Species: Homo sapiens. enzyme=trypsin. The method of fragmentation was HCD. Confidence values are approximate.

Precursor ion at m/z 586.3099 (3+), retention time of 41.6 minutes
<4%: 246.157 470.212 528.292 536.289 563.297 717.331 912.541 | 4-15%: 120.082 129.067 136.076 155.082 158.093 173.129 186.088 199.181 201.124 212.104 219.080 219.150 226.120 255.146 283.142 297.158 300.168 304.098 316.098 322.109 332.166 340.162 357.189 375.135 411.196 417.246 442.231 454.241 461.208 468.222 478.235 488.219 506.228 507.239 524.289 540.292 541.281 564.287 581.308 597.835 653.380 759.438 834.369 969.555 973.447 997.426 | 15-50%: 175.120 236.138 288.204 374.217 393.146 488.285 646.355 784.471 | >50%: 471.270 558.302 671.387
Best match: SSM(+15.99)ALGPGAGQLLSPGAAR
Confidence: 0.99
Other candidates: none close
Formula: C73H125N23O25S
Monoisotopic mass: 1755.8938 Da
Matched intensity: 73%
Stretches of unproven order: S1-M3, P7-G8, G10-Q11, G16-A17
Identified fragments:
  558.302 y6
  671.387 y7
  471.270 y5
  784.471 y8
  175.120 y1
  393.146 b4
  236.138 y5 2+
  374.217 y4
  506.228 b5
  357.189 y4-NH3
  322.109 b3
  283.142 int(GPGA)
  226.120 int(PGA)
  186.088 int(GQ)
  155.082 int(GP)
  969.555 y10
  454.241 y5-NH3
  478.235 a5
  973.447 b11
  173.129 int(LS-CO)
  212.104 int(GPG)
  540.292 y6-H2O
  297.158 int(PGAA)
  375.135 b4-H2O
  488.219 b5-H2O
  541.281 y6-NH3
  201.124 int(LS)
  219.080 int(M(+15.99)A)
  653.380 y7-H2O
  524.289 int(PGAGQL)
  597.835 y13 2+
  129.067 int(GA)
  332.166 int(M(+15.99)AL)
  442.231 b5-CH4SO
  300.168 y3-NH3
  304.098 b3-H2O
  158.093 y1-NH3
  717.331 b8
  246.157 y2